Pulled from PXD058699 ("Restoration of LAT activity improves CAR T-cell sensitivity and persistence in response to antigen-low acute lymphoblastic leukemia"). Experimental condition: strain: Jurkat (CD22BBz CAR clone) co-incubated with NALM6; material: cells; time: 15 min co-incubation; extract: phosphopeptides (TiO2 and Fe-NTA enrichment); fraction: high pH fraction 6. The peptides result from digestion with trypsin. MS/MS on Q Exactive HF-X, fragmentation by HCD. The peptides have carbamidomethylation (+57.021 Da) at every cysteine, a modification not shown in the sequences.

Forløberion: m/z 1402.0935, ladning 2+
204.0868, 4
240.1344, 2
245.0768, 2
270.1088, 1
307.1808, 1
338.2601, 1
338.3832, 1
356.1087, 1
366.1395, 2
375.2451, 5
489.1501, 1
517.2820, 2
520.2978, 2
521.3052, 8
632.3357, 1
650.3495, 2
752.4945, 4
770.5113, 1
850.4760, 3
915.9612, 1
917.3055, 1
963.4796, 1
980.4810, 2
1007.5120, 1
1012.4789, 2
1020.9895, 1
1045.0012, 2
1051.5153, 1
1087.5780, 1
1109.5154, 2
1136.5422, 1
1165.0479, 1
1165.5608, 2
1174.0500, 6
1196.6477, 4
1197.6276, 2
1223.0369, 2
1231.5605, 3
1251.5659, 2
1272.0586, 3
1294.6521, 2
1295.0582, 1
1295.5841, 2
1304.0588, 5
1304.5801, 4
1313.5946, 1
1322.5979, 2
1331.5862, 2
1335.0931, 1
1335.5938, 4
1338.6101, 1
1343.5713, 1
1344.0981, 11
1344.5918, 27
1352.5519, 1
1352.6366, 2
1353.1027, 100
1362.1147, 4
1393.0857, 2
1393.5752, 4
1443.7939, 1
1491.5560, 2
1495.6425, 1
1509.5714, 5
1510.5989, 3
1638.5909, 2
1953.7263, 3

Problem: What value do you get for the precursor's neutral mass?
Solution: The value is 2802.172 Da, the product of (m/z − 1.00728) and 2.

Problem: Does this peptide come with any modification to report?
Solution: Yes, specifically a SILAC label on K11, a heavy SILAC label on R20, phosphorylation on S22 and a heavy SILAC label on R23.

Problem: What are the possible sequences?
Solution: NEDEEEEEEEK(+4)DEAEDLLGR(+6)GS(ph)R(+6) [99%]

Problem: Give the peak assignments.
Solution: precursor-H3PO4++ at 1353.1027, y20-H3PO4++ at 1174.0500, b12+ at 1509.5714, precursor-NH3++ at 1393.5752, y11-H3PO4+ at 1196.6477, y7-H3PO4+ at 752.4945, y7+ at 850.4760, y21-H3PO4++ at 1231.5605, y21-NH3++ at 1272.0586, b16+ at 1953.7263, y18-H3PO4++ at 1045.0012, precursor-H2O++ at 1393.0857, y10+ at 1165.5608, b13+ at 1638.5909, y20++ at 1223.0369, y19-H3PO4++ at 1109.5154, int ED at 245.0768, y17-H3PO4++ at 980.4810, b12-H2O+ at 1491.5560, y16-H3PO4++ at 915.9612, y3-H3PO4+ at 307.1808, y13-H3PO4+ at 1443.7939